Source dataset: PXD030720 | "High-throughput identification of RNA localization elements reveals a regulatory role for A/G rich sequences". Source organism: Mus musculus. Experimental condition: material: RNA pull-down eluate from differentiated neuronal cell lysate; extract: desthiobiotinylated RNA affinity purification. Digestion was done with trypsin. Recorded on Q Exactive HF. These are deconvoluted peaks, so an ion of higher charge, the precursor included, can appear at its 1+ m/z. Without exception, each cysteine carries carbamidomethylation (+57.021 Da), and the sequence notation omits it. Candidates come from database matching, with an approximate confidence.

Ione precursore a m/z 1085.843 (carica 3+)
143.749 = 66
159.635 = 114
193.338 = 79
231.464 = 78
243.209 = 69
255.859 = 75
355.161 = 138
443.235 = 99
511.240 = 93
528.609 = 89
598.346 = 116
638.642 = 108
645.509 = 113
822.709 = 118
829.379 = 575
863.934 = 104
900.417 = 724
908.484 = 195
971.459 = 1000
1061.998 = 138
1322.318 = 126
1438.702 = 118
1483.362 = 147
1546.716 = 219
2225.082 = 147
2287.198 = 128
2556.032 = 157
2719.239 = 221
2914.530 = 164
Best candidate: DSLGDFIEHYAQLGPSSPEQLAAGAEEGGGPR
Confidence: 0.60
Other candidates: none found
Neutral mass: 3254.507 Da
Fragment matches: 443.24 is y5, 829.38 is y9, 900.42 is y10, 971.46 is y11, 1438.70 is y15, 1546.72 is b14, 355.16 is b4-H2O